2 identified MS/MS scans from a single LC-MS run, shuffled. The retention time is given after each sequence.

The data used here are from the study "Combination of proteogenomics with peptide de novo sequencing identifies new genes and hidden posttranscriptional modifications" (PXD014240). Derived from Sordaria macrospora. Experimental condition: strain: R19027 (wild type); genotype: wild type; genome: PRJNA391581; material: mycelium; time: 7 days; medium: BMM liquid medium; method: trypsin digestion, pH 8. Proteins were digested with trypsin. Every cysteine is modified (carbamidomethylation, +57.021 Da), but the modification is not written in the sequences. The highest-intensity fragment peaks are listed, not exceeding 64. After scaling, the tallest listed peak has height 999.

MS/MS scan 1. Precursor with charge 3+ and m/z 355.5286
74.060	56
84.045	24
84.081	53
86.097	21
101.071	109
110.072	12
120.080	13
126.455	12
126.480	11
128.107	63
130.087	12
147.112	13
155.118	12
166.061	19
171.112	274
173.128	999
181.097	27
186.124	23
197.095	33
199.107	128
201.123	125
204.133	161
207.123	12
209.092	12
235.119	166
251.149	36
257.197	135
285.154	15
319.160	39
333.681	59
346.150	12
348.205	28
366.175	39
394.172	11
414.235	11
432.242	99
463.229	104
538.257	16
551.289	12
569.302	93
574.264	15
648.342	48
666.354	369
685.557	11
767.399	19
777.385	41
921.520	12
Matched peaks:
m/z 74.060: y1++
m/z 84.081: immonium K-NH3
m/z 86.097: immonium L/I
m/z 110.072: immonium H
m/z 130.087: y1-NH3
m/z 147.112: y1
m/z 171.112: int PT-CO
m/z 173.128: a2
m/z 181.097: int PT-H2O
m/z 186.124: y2-H2O
m/z 199.107: int PT
m/z 201.123: b2
m/z 204.133: y2
m/z 207.123: int PH-CO
m/z 235.119: int PH
m/z 251.149: int HL
m/z 285.154: y5++
m/z 319.160: y3
m/z 333.681: y6++
m/z 366.175: int HLD
m/z 414.235: y4-H2O
m/z 432.242: y4
m/z 463.229: int PHLD
m/z 551.289: y5-H2O
m/z 569.302: y5
m/z 648.342: y6-H2O
m/z 666.354: y6
m/z 767.399: y7
First choice: TVPTPHLDGK - 0.99
RT (min): 17.0

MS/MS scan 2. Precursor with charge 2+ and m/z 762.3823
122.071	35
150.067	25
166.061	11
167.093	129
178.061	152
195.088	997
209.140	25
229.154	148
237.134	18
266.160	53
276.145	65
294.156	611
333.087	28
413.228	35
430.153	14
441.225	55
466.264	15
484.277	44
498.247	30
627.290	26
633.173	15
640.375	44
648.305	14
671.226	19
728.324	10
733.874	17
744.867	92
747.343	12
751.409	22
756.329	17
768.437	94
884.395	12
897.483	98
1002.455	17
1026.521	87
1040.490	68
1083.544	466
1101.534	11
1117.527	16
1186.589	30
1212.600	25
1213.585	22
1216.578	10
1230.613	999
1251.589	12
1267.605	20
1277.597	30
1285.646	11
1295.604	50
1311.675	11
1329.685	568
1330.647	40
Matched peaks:
m/z 167.093: a2
m/z 195.088: b2
m/z 209.140: int HV-CO
m/z 229.154: y2
m/z 237.134: int HV
m/z 266.160: a3
m/z 276.145: b3-H2O
m/z 294.156: b3
m/z 413.228: a4
m/z 441.225: b4
m/z 466.264: y5-H2O
m/z 484.277: y5
m/z 498.247: b5
m/z 627.290: b6
m/z 640.375: y6
m/z 648.305: b12++
m/z 733.874: y13++
m/z 751.409: y7-NH3
m/z 756.329: b7
m/z 768.437: y7
m/z 884.395: b8
m/z 897.483: y8
m/z 1026.521: y9
m/z 1040.490: b9
m/z 1083.544: y10
m/z 1212.600: y11-H2O
m/z 1213.585: y11-NH3
m/z 1230.613: y11
m/z 1277.597: b12-H2O
m/z 1295.604: b12
m/z 1311.675: y12-H2O
m/z 1329.685: y12
First choice: GHVFGEEQRPGTPL - 0.99
RT (min): 29.3